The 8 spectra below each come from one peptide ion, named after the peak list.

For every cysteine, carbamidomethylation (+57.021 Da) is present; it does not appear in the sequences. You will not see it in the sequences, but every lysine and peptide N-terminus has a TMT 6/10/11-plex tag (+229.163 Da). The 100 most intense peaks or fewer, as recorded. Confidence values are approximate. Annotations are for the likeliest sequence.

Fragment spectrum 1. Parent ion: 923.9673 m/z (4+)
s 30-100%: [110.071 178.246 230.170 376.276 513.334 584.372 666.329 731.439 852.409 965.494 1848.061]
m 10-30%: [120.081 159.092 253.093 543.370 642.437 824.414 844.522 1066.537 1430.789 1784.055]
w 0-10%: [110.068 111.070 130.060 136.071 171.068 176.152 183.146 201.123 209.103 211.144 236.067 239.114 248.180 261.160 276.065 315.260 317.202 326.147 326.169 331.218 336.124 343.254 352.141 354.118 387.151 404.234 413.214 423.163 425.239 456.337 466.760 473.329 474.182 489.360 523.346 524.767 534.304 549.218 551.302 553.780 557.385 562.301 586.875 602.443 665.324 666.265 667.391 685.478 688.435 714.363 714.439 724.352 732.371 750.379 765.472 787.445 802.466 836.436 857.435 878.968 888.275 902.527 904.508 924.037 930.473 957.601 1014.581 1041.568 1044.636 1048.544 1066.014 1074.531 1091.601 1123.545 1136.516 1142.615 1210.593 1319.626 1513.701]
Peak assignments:
ion	m/z
y1	376.276
y2	513.334
y3	584.372
y4	731.439
y5	844.522
y6	957.601
y7	1044.636
y11	1430.789
y22+++	857.435
b1	317.202
b2	404.234
b3	551.302
b4	666.329
b5	852.409
b6	965.494
b7	1066.537
b9	1210.593
b12	1513.701
a5	824.414
int(SL)	201.123
int(AH)	209.103
int(PL)	211.144
int(HT)	239.114
int(DH)	253.093
int(LF)	261.160
int(HTS)	326.147
int(DPL)	326.169
int(PSSD)	387.151
int(DPLV)	425.239
int(PSSDS)	474.182
int(PLVDH)	562.301
imm. H	110.071
imm. F	120.081
imm. W	159.092
tag ion	230.170
Proposed peptide: SSFDWLTGSSTDPLVDHTSPSSDSLLFAHK, high
Chemical formula: C159[13C]8H252N38[15N]2O54
Share of listed intensity explained: 65%
Cleavages seen: 18 of 29
Measured neutral mass: 3691.840 Da
Order not fixed by the main ion series: S10-D12, P13-S19, P20-D23

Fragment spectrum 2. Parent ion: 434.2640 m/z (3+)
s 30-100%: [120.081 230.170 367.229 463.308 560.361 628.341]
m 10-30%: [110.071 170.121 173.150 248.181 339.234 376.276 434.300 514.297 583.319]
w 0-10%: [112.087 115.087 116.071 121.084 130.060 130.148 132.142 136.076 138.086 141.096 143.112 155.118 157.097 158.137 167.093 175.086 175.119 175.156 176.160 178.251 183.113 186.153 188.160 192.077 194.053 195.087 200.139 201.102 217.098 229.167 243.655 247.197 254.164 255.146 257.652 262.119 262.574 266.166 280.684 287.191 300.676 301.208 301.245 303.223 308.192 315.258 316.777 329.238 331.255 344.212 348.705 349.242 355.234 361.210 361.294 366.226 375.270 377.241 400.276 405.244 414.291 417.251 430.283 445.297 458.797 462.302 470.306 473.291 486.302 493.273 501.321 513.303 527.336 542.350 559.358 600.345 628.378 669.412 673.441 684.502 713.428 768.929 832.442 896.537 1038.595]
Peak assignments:
ion	m/z
y1	376.276
y2	463.308
y3	560.361
y3++	280.684
y4	673.441
b1	367.229
b2	514.297
b2++	257.652
b3	628.341
y2-H2O	445.297
y3-H2O	542.350
a1	339.234
a2	486.302
a3	600.345
int(FN)	262.119
imm. H	110.071
imm. F	120.081
tag ion	230.170
reporter ion	130.148
imm. F M+1	121.084
Proposed peptide: HFNLPSK, high
Chemical formula: C55[13C]8H99N13[15N]2O14
Share of listed intensity explained: 67%
Cleavages seen: 6 of 6
Measured neutral mass: 1299.770 Da
Order not fixed by the main ion series: none

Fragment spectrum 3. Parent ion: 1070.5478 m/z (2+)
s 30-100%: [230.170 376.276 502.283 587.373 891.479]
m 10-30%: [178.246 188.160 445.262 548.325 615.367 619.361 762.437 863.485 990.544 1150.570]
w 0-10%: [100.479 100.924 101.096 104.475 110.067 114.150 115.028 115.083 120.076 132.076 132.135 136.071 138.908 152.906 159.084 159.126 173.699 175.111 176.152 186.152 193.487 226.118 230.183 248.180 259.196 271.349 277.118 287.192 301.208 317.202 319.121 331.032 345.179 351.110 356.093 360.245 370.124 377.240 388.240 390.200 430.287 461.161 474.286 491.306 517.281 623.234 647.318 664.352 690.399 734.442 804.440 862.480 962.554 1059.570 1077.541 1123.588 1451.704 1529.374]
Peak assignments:
ion	m/z
y1	376.276
y2	491.306
y3	548.325
y4	619.361
y5	690.399
y6	804.440
b1	287.192
b2	388.240
b3	445.262
b4	502.283
b5	615.367
b6	762.437
b7	891.479
b8	990.544
b9	1150.570
a1	259.196
a2	360.245
a4	474.286
a5	587.373
a6	734.442
a7	863.485
a8	962.554
int(FE)	277.118
int(IFE)	390.200
int(CWN)	461.161
tag ion	230.170
Proposed peptide: GTGGIFEVCWNAAGDK, high
Chemical formula: C89[13C]8H148N22[15N]2O28S
Share of listed intensity explained: 72%
Cleavages seen: 15 of 15
Measured neutral mass: 2139.081 Da
Order not fixed by the main ion series: none

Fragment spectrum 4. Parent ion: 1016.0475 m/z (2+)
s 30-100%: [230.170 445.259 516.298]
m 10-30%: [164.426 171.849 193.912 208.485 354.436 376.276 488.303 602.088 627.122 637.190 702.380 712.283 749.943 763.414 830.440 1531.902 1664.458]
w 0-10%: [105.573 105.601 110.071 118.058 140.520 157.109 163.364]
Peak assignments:
ion	m/z
y1	376.276
y5	763.414
b2	445.259
b3	516.298
b4	702.380
b5	830.440
a3	488.303
tag ion	230.170
Proposed peptide: SQAWQPLVEGSENK, fairly high
Chemical formula: C84[13C]8H145N21[15N]2O28
Share of listed intensity explained: 54%
Cleavages seen: 6 of 13
Measured neutral mass: 2030.080 Da
Order not fixed by the main ion series: S1-Q2, P6-E9, G10-N13

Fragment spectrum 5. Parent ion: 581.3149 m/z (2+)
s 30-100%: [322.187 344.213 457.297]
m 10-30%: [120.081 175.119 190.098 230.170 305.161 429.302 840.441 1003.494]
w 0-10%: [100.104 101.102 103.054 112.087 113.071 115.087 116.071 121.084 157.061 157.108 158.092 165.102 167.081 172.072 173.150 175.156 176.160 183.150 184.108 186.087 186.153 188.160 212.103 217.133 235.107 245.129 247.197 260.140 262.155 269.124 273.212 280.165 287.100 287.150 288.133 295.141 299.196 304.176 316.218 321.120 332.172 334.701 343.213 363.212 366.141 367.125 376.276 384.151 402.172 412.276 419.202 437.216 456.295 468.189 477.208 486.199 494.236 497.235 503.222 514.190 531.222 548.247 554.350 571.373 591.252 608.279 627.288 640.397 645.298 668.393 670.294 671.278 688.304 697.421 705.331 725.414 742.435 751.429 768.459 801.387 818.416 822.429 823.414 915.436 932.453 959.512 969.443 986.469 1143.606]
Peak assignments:
ion	m/z
y1	175.119
y2	322.187
y3	437.216
y4	494.236
y5	608.279
y6	705.331
y7	818.416
b1	344.213
b2	457.297
b3	554.350
b4	668.393
b5	725.414
b6	840.441
y1-H2O	157.108
y1-NH3	158.092
y2-H2O	304.176
y2-NH3	305.161
y3-H2O	419.202
y4-NH3	477.208
y5-NH3	591.252
y6-NH3	688.304
y7-NH3	801.387
b6-H2O	822.429
b6-NH3	823.414
a1	316.218
a2	429.302
a4	640.397
a5	697.421
int(NG)	172.072
int(PN-CO)	184.108
int(PN)	212.103
int(PNG)	269.124
int(NGD)	287.100
int(PNGD)	384.151
int(PNGDF)	531.222
imm. R-NH3	112.087
imm. F	120.081
tag ion	230.170
imm. F M+1	121.084
Proposed peptide: NLPNGDFR, high
Chemical formula: C48[13C]4H81N14[15N]O15
Share of listed intensity explained: 81%
Cleavages seen: 7 of 7
Measured neutral mass: 1160.615 Da
Order not fixed by the main ion series: none

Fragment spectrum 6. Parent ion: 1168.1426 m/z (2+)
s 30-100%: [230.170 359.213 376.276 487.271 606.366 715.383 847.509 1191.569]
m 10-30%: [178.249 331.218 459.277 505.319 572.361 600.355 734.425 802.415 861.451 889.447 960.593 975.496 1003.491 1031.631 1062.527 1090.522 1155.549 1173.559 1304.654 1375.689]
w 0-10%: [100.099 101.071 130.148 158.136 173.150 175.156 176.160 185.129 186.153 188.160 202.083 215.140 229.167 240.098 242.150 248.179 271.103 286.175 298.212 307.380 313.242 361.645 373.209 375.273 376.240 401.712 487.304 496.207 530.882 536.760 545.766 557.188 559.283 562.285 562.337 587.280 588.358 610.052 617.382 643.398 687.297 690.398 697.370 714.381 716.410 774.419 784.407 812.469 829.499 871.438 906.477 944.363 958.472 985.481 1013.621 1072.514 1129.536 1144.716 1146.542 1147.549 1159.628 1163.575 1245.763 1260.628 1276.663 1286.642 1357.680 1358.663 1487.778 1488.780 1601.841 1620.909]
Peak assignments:
ion	m/z
y1	376.276
y2	505.319
y3	606.366
y4	734.425
y5	847.509
y6	960.593
y7	1031.631
y8	1144.716
y9	1245.763
y13	1620.909
b1	359.213
b2	487.271
b3	600.355
b4	715.383
b5	802.415
b6	889.447
b7	1003.491
b8	1090.522
b9	1191.569
b10	1304.654
b11	1375.689
b12	1488.780
y2-H2O	487.304
y3-H2O	588.358
y4-H2O	716.410
y5-H2O	829.499
y7-H2O	1013.621
b4-H2O	697.370
b5-H2O	784.407
b6-H2O	871.438
b7-H2O	985.481
b8-H2O	1072.514
b9-H2O	1173.559
b10-H2O	1286.642
b11-H2O	1357.680
b11-NH3	1358.663
a1	331.218
a2	459.277
a3	572.361
a5	774.419
a6	861.451
a7	975.496
a8	1062.527
a9	1163.575
a10	1276.663
precursor-NH3++	1159.628
int(IA)	185.129
int(SN)	202.083
int(TI)	215.140
int(QL)	242.150
int(TIA)	286.175
int(IAI)	298.212
int(STIA)	373.209
imm. Q	101.071
tag ion	230.170
reporter ion	130.148
Proposed peptide: EQLDSSNSTIAILQTEK, high
Chemical formula: C94[13C]8H173N23[15N]2O36
Share of listed intensity explained: 85%
Cleavages seen: 16 of 16
Measured neutral mass: 2334.271 Da
Order not fixed by the main ion series: none

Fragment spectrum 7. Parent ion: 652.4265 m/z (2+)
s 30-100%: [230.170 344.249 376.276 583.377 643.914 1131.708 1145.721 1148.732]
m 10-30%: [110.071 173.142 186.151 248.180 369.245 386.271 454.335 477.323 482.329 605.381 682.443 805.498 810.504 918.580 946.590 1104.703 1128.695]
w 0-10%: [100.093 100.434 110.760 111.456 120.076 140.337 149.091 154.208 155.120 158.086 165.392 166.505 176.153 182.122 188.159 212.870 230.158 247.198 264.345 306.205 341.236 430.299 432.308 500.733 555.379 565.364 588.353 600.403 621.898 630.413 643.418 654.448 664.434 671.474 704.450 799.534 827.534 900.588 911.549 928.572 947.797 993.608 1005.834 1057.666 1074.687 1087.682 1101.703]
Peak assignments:
ion	m/z
y1	376.276
y2	477.323
y3	605.381
y4	704.450
y5	805.498
y6	918.580
b1	386.271
b3	600.403
b5	827.534
b6	928.572
y3-NH3	588.353
b2-NH3	482.329
b3-NH3	583.377
b4-NH3	682.443
b4-H2O++	341.236
b5-NH3	810.504
b6-NH3	911.549
a5	799.534
a6	900.588
precursor-H2O++	643.418
precursor-NH3++	643.914
tag ion	230.170
Proposed peptide: RLTVQTK, high
Chemical formula: C52[13C]8H108N14[15N]2O15
Share of listed intensity explained: 44%
Cleavages seen: 6 of 6
Measured neutral mass: 1302.838 Da
Order not fixed by the main ion series: none

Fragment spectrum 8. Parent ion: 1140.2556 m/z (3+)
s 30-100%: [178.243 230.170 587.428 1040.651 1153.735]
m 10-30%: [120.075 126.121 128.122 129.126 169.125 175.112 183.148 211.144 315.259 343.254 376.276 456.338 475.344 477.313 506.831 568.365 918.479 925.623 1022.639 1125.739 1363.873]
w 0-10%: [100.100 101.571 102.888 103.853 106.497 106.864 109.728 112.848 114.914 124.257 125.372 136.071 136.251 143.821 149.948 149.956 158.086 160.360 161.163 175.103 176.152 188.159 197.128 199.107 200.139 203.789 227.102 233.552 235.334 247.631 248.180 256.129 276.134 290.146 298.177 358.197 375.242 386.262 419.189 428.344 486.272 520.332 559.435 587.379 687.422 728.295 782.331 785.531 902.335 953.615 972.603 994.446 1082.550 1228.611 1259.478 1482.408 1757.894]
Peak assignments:
ion	m/z
y2	290.146
y3	419.189
y6	782.331
y10	1259.478
b1	587.428
b3	785.531
b5	953.615
b5++	477.313
b6	1040.651
b7	1153.735
b9	1363.873
b6-H2O	1022.639
b7-H2O++	568.365
a1	559.435
a5	925.623
a7	1125.739
int(PAS)	256.129
int(SIP)	298.177
int(PLFQ)	486.272
tag ion	230.170
reporter ion	126.121
reporter ion	128.122
reporter ion	129.126
Proposed peptide: KPTPASIPLFQVPEPVTSCEAYEEDR, fairly high
Chemical formula: C147[13C]8H242N34[15N]2O48S
Share of listed intensity explained: 51%
Cleavages seen: 10 of 25
Measured neutral mass: 3417.745 Da
Order not fixed by the main ion series: P2-T3, P4-A5, P8-L9, F10-V16, T17-E20, A21-E23, D25-R26

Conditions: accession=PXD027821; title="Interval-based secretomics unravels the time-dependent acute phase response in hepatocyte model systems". Source organism: Homo sapiens. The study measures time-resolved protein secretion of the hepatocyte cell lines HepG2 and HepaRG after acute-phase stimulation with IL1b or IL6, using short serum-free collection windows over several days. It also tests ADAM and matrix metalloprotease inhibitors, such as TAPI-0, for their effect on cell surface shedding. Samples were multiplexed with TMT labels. Digestion was done with trypsin. Source instrument: Q Exactive.